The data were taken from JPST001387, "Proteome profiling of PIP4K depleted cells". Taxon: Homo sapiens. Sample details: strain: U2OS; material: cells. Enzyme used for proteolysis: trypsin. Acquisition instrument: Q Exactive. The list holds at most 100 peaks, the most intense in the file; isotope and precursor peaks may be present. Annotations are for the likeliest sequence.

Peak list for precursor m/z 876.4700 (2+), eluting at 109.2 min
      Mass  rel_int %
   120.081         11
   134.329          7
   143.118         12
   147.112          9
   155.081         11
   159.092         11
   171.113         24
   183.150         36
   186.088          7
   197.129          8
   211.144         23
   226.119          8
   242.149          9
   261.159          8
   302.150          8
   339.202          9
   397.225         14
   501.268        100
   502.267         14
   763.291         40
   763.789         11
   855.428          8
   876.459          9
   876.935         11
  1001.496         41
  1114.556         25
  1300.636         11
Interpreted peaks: y1 (147.112); y4 (501.268); y9 (1001.496); y10 (1114.556); y11 (1300.636); b2 (171.113); b3 (242.149); b4 (339.202); a2 (143.118); int PI-28 (183.150); int PI (211.144); int PQ (226.119); int PIW (397.225); Imm-W (159.092); y4 isotope (502.267)
Candidate: GIAPIWISGENIPQEK 0.99
PTMs: none; Formula: C80H126N20O24; Calculated monoisotopic mass: 1750.9254 Da; Bond coverage: 8 of 15